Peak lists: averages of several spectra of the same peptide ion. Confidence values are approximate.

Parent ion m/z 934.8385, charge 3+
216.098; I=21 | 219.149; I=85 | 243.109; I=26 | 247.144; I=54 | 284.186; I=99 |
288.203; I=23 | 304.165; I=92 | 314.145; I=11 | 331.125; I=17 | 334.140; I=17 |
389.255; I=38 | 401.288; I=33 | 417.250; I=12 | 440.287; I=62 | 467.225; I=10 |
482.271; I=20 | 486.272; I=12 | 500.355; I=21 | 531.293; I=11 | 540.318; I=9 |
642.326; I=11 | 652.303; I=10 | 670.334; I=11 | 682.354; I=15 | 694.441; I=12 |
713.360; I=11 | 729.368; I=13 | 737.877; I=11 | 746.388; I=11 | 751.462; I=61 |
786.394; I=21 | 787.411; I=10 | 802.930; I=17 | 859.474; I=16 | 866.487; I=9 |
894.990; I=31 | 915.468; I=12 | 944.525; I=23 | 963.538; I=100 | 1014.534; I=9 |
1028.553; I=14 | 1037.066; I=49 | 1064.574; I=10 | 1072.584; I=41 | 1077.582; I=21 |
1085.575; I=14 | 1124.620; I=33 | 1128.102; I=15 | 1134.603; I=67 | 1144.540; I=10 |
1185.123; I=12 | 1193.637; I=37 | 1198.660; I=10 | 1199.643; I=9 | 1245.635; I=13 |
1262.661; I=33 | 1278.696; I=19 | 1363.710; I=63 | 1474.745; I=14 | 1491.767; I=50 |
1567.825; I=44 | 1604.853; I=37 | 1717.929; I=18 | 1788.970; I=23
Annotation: y6 694.44 | y7 +G 751.46 | y8 +D 866.49 | y9 +P 963.54 | y9²⁺ 482.27 | y10 +N 1077.58 | y11 +G 1134.60 | y12 +Q 1262.66 | y13 +T 1363.71 | y13²⁺ 682.35 | y14 +Q 1491.77 | y14²⁺ 746.39 | y15 +L 1604.85 | y15²⁺ 802.93 | y16 +L 1717.93 | y16²⁺ 859.47 | y17 +A 1788.97 | y17²⁺ 894.99 | y18²⁺ +V 944.53 | y20²⁺ +GQ 1037.07 | y21²⁺ +A 1072.58 | y23²⁺ +NQ 1193.64 | y25²⁺ +GI 1278.70 | b2 +FV 247.14 | b3 +G 304.17 | b4 +I 417.25 | b5 +N 531.29 | b8 +QAG 787.41 | b9 +Q 915.47 | b10 +V 1014.53 | b11 +A 1085.58 | b12 +L 1198.66 | y12-NH3 1245.64 | y14-NH3 1474.75 | y14-NH3²⁺ 737.88 | y20-NH3²⁺ 1028.55 | y22-NH3²⁺ 1128.10 | y23-NH3²⁺ 1185.12 | b6-NH3 642.33 | b7-NH3 713.36 | a2 219.15 | a4 389.26 | int NQ 243.11 | int NQA 314.15
Proposed sequence: FVGINQAGQVALLQTQGNPDGHVILRG [0.99]
Modifications: none
Calculated monoisotopic mass: 2801.4937 Da
Source protein: Phospho-2-dehydro-3-deoxyheptonate aldolase, Tyr-sensitive (aroF, P00888)
Protein positions: 210-236
Order not fixed by the main ion series: F1-V2, H22-G27

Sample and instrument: The sample was taken from Escherichia coli. Method used for fragmentation: HCD.